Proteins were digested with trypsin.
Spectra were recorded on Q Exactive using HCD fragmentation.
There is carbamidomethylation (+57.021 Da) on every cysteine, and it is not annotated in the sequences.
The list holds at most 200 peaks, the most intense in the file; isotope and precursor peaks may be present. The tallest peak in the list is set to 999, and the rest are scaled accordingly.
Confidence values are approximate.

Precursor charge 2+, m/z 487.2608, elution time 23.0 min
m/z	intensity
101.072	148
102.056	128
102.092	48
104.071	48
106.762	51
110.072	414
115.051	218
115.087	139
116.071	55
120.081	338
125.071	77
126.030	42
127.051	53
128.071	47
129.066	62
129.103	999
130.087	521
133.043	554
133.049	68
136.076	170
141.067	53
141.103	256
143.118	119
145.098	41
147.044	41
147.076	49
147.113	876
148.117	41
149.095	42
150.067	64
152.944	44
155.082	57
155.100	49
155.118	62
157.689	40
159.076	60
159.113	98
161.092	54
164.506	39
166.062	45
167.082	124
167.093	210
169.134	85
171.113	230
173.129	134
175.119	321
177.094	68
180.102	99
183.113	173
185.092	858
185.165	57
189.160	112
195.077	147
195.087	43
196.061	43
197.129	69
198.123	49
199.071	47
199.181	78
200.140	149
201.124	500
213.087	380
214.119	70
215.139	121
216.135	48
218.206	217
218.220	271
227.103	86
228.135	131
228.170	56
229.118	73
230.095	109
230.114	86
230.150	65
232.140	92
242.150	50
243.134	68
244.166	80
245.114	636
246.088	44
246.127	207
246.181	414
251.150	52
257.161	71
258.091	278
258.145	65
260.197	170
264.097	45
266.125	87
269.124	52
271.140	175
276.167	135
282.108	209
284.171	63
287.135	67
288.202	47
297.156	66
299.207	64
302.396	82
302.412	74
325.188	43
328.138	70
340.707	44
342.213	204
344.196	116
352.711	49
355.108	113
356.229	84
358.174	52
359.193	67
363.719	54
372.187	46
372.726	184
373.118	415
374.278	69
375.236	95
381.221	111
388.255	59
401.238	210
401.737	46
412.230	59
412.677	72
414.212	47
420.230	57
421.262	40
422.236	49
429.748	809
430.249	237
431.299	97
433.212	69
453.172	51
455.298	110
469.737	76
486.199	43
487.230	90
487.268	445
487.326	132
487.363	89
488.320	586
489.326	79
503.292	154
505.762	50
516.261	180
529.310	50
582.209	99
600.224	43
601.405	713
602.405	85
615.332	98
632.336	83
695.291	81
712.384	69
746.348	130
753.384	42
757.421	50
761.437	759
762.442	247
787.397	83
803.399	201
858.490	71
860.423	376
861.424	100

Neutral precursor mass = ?
By the relation M = (m/z − 1.00728) × 2, M is 972.507 Da.

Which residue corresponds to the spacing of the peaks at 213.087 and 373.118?
The observed gap, 160.031, agrees with the residue mass of cysteine (C) with carbamidomethylation, 160.031.

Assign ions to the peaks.
147.11 -> y1, 246.18 -> y2, 601.41 -> y4, 761.44 -> y5, 381.22 -> y5++, 858.49 -> y6, 429.75 -> y6++, 213.09 -> b2, 373.12 -> b3, 414.21 -> b6++, 129.10 -> y1-H2O, 130.09 -> y1-NH3, 228.17 -> y2-H2O, 195.08 -> b2-H2O, 355.11 -> b3-H2O, 185.09 -> a2, 455.30 -> int. LK(gg)V, 516.26 -> int. CLK(gg), 615.33 -> int. CLK(gg)V, 712.38 -> int. PCLK(gg)V, 133.04 -> immonium C(cam), 148.12 -> y1 isotope, 430.25 -> y6++ isotope, 602.41 -> y4 isotope, 762.44 -> y5 isotope

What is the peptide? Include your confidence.
DPCLK(gg)VK 95%

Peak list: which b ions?
b2, b3 and b6.